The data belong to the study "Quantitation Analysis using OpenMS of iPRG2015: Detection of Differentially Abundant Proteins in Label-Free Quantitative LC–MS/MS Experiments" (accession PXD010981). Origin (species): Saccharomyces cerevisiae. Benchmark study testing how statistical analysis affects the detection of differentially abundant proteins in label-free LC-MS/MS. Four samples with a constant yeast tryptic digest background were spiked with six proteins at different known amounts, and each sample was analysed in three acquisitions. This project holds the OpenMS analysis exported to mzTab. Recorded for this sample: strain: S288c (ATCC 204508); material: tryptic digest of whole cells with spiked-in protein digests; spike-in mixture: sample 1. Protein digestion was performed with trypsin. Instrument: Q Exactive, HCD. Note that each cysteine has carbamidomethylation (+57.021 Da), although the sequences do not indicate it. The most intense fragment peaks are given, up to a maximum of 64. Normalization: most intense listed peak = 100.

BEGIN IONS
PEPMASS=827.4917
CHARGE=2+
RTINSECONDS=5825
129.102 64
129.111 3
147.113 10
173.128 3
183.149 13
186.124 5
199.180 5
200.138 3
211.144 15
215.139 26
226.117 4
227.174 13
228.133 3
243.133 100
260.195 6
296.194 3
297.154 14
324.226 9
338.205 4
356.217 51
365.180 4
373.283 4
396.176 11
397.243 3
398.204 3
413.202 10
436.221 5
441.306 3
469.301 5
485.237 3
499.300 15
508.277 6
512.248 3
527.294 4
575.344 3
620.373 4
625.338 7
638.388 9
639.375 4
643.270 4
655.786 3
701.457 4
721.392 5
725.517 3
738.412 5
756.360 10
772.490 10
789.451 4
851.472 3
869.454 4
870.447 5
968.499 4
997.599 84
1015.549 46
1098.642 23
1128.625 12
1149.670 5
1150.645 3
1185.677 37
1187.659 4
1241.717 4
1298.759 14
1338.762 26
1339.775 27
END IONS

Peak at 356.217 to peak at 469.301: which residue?
Gap 113.084: leucine or isoleucine (L/I), residue mass 113.084.

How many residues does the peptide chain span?
It contains 15 residues.

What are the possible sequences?
LELLSTPQATNLLLK (confidence 99%)

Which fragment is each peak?
129.102	y(1)-H2O
147.113	y(1)
199.180	internal LL-CO
200.138	internal NL-CO
215.139	a(2)
226.117	internal PQ
227.174	internal LL
228.133	internal NL
243.133	b(2)
260.195	y(2)
297.154	internal PQA
338.205	b(3)-H2O
356.217	b(3)
373.283	y(3)
398.204	internal TPQA
441.306	a(4)
469.301	b(4)
499.300	y(9)++
639.375	b(6)-H2O
701.457	y(6)
772.490	y(7)
997.599	y(9)
1098.642	y(10)
1185.677	y(11)
1298.759	y(12)

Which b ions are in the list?
b2, b3 and b4.

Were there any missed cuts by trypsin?
None were missed.